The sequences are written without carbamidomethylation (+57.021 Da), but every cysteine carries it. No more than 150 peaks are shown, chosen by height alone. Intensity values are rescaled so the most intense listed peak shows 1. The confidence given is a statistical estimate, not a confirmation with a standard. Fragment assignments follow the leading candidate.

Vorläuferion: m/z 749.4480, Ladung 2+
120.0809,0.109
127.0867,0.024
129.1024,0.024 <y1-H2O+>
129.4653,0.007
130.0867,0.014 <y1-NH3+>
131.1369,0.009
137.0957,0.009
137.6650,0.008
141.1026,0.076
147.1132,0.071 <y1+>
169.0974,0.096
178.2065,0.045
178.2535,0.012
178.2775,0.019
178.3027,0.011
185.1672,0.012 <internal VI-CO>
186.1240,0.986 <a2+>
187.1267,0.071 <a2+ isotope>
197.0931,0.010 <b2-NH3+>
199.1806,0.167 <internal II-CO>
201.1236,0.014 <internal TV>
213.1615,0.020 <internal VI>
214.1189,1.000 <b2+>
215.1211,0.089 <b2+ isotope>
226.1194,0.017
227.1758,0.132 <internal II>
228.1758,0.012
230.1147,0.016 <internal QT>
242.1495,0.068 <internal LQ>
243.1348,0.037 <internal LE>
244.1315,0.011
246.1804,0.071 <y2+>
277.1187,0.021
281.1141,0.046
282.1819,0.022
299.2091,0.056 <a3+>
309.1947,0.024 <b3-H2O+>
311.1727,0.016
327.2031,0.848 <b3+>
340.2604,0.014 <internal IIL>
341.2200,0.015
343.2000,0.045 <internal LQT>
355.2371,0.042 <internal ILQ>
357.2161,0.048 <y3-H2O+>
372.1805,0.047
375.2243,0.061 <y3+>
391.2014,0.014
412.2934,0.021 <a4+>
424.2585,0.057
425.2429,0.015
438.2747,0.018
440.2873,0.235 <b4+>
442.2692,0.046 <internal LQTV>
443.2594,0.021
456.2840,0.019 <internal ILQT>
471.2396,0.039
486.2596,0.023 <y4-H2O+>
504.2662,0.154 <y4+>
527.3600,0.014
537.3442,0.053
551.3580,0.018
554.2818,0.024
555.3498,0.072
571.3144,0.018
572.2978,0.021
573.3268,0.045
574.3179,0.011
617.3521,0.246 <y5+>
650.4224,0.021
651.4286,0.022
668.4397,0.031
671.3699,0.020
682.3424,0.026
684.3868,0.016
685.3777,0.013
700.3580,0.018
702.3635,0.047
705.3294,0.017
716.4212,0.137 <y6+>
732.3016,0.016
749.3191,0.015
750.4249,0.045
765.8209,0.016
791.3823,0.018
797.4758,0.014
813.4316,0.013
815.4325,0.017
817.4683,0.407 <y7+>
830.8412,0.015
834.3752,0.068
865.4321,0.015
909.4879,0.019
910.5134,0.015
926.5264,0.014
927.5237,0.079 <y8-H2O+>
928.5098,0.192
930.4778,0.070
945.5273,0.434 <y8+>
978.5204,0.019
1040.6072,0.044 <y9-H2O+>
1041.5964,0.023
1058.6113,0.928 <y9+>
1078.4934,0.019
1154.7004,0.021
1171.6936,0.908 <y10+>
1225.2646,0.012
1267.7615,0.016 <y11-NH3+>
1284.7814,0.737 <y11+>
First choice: NVIILQTVLEEVK [near certain, 99%]
Precursor error: +0.0 ppm | Share of listed intensity explained: 81% | Backbone bonds with an ion: 11 of 12 | Precursor neutral mass: 1496.881 Da | Residues whose order the peaks leave open: N1-V2

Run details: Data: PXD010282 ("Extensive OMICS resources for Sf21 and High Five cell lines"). Species in the dataset: Spodoptera frugiperda and Trichoplusia ni. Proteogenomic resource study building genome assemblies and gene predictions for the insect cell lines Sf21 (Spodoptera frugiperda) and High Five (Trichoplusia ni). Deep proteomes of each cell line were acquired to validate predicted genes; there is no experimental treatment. Experimental condition: strain: High Five; material: cells; extract: tryptic peptides, high pH reversed-phase prefractionated; method: MaxQuant Andromeda peak list, HCD FTMS. Proteins were digested with trypsin. Processing: isotope clusters collapsed and converted to charge 1; other peaks left as measured.